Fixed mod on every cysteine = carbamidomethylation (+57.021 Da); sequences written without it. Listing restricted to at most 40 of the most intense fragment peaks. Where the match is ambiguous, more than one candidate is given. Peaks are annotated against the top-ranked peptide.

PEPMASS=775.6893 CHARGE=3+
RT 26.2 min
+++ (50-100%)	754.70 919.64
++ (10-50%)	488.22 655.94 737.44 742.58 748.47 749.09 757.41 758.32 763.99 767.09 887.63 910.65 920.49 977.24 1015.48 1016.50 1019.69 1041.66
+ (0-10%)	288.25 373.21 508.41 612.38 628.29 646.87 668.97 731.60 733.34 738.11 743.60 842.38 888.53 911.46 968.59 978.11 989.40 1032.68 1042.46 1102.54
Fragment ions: y_2 288.25, b_3 373.21, b_4 488.22, y_9²⁺ 508.41, b_10²⁺ 612.38, b_11-H2O²⁺ 646.87, b_11²⁺ 655.94, y_12²⁺ 668.97, y_13-H2O²⁺ 733.34, y_19³⁺ 737.44, y_13²⁺ 742.58, y_6 748.47, b_7 842.38, y_16-H2O²⁺ 910.65, y_16²⁺ 919.64, y_17²⁺ 977.24, b_8 989.40, y_9 1015.48, y_9 M+1 1016.50, b_18²⁺ 1019.69, y_18-H2O²⁺ 1032.68, y_18²⁺ 1041.66, y_10 1102.54
Candidate peptides:
#1 DKEDPQEM(ox)PHSPLGSM(ox)PEIR [strong, 90%]
Modifications: oxidation on M8 and oxidation on M16
Molecular formula: C96H153N27O36S2
Monoisotopic mass: 2324.0413 Da
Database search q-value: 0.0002
Measured neutral mass: 2324.046 Da
Residues whose order the peaks leave open: P5-E7, P9-H10, P12-G14, S15-E18, I19-R20

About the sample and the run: Sample conditions: run type: standard; material: synthetic tryptic peptide pool. Precursors were fragmented using CID; instrument: Orbitrap Fusion ETD. Low-resolution MS/MS; allow 0.5 m/z on fragment masses. These are synthetic peptides, not a digest.